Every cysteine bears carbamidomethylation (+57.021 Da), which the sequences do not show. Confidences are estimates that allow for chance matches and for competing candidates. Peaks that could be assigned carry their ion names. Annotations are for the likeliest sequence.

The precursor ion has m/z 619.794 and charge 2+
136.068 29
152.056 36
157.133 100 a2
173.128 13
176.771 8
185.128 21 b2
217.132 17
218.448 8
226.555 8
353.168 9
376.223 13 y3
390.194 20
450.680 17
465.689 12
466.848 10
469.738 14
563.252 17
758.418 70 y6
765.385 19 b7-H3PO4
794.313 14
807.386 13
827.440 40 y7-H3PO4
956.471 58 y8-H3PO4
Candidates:
#1 ALES[Phospho]PERPFL - 90%
Modifications: phosphorylation on S4
Molecular formula: C53H84N13O19P
Share of listed intensity explained: 57%
Bonds covered: 3 of 9
Source protein: Phosphoglycerate kinase 1 (PGK1, P00558)
Protein positions: 200-209
Measured neutral mass: 1237.573 Da
Termini: one end was not made by the enzyme
Order not fixed by the main ion series: A1-L2, E3-S4, P5-R7, P8-L10

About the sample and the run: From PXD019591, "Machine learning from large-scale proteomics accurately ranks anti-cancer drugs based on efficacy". Organism(s): Homo sapiens. Recorded for this sample: material: cancer cell line. Digest: trypsin. Note that the instrument was Q Exactive Plus.